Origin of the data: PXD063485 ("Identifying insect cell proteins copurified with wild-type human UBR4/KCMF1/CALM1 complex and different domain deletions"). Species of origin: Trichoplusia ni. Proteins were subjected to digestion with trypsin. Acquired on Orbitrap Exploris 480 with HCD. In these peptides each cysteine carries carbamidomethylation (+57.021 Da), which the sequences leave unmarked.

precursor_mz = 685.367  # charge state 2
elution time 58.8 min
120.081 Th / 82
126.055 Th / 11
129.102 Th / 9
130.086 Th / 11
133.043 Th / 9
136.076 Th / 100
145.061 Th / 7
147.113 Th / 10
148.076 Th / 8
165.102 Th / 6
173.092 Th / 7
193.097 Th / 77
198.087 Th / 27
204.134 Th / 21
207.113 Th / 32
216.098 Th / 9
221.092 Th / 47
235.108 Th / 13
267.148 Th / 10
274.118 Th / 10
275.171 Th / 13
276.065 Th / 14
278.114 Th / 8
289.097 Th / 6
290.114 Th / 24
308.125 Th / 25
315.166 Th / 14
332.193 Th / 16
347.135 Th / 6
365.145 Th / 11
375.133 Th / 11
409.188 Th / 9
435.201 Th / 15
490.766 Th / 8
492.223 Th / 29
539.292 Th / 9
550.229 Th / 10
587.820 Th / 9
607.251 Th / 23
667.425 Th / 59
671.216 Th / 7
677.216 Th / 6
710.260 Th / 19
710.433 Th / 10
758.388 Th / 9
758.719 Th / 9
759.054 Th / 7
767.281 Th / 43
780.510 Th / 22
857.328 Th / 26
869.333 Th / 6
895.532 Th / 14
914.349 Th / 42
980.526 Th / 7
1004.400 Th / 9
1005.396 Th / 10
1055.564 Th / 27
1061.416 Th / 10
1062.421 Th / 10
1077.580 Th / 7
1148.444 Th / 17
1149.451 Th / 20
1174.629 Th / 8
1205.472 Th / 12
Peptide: (+43.01)-TAVCDIPPRGLK
Conf.: fairly confident
Molecular formula: C58H100N18O18S
Bonds covered: 7 of 11
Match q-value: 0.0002
Measured neutral mass: 1368.719 Da
Order not fixed by the main ion series: P7-L11
Identified fragments: [(129.10, "y1-H2O"), (130.09, "y1-NH3"), (133.04, "C(cam) immonium"), (145.06, "b1"), (147.11, "y1"), (198.09, "b2-H2O"), (216.10, "b2"), (315.17, "b3"), (667.43, "y6"), (780.51, "y7"), (895.53, "y8"), (1055.56, "y9")]